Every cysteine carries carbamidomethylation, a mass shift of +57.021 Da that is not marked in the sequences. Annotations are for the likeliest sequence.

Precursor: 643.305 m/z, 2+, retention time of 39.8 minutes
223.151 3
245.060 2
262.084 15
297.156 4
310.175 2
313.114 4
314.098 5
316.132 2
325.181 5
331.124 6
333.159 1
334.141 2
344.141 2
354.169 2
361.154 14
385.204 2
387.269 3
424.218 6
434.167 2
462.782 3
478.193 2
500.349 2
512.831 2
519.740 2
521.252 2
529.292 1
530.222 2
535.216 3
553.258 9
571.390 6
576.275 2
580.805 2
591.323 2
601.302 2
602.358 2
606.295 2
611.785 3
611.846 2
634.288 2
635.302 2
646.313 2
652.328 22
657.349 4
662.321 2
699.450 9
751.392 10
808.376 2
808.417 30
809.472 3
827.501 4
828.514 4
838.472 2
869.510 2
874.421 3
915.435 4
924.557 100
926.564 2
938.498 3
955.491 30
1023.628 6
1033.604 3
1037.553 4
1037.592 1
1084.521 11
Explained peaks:
- y2, 310.175
- y3, 424.218
- y4, 553.258
- y5, 652.328
- y6, 751.392
- y7, 808.417
- y8, 955.491
- y9, 1084.521
- b3, 331.124
- b4, 478.193
- b5, 535.216
- b6, 634.288
- y5-NH3, 635.302
- b3-H2O, 313.114
- b3-NH3, 314.098
- internal-EFG, 334.141
Top hit: NSEFGVVENYK
Match confidence: 99%
Mods: none
Chemical formula: C57H84N14O20
Monoisotopic mass: 1284.5986 Da
Explained intensity: 37%
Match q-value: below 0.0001
Protein match: ADP ribosylation factor like GTPase 13B (ARL13B, F1MNI8)
Position in protein: 312-322
Taxon: Bos taurus
Residues the ladder does not order: N1-S2, Y10-K11
Likely also present: NM[+15.9949]VPQQALVIR/2 at m/z 642.86, with b2 262.084, b3 361.154, y3 387.269, y5 571.390, y6 699.450, y8 924.557, y9 1023.628

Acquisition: The sample originates from Bos taurus. Conditions of this sample: material: pool of 4 embryos; time: 4-6 cell stage. Digestion: trypsin. Spectra were acquired on timsTOF.